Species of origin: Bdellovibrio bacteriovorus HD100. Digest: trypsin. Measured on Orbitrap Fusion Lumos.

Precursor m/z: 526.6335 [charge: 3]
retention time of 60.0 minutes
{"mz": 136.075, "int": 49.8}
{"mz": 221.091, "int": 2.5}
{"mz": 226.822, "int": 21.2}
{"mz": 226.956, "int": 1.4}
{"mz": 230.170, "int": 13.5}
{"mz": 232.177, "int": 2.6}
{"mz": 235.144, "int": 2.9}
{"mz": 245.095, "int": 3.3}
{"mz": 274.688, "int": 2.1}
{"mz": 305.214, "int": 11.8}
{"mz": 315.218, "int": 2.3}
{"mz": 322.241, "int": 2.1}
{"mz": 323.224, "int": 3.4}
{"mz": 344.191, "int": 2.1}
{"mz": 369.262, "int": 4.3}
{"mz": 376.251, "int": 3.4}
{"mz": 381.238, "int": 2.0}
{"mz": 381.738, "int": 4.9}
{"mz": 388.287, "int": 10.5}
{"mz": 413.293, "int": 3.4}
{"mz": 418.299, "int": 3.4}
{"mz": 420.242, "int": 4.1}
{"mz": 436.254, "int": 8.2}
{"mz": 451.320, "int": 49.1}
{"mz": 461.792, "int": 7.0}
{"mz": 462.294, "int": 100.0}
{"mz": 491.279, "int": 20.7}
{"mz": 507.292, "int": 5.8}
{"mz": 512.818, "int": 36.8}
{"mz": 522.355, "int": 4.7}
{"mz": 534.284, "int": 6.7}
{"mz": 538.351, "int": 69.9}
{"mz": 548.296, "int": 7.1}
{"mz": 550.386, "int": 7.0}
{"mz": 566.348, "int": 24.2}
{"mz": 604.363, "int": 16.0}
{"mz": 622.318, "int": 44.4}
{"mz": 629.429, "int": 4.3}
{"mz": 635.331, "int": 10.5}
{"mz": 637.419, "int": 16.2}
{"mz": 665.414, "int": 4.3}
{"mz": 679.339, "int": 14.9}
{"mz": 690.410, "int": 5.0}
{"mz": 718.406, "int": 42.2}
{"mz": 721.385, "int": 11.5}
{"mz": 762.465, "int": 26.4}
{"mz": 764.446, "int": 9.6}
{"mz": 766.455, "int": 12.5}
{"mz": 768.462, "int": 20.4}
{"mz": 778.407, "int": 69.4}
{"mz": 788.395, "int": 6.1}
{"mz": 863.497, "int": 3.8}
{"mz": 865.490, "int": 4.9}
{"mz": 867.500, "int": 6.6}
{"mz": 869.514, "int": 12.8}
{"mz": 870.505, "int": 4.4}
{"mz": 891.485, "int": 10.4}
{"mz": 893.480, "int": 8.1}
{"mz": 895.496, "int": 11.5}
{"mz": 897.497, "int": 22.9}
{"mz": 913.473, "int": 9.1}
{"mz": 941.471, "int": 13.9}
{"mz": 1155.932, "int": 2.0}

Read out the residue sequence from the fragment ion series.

The precursor's neutral mass is 1576.879 Da, given m/z 526.6335 and charge 3+.

y series | from C-terminus | start H2O + H+ (19.018):
y1 451.320: +432.302 = K(+304.21)
y2 538.351: +87.031 = S
y3 637.419: +99.068 = V
Gap from the last y ion to MH+: 940.47 = an unresolved gap

b ladder from the N-terminus, baseline proton = 1.007:
b1 436.254: +435.247 = M with the terminal +304.21
b2 507.292: +71.038 = A
b3 622.318: +115.026 = D
b4 721.385: +99.067 = V
b5 778.407: +57.022 = G
b6 941.471: +163.064 = Y
How far from the last b ion to MH+ minus water? 618.40 = an unresolved gap

[TMTpro]-MADVGYVSK[TMTpro] matches; calculated mass 1576.878 Da.

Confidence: very strong
Peak annotations:
451.320 y1
538.351 y2
637.419 y3
436.254 b1
507.292 b2
622.318 b3
721.385 b4
778.407 b5
941.471 b6
913.473 a6
136.075 immonium Y
305.214 intact tag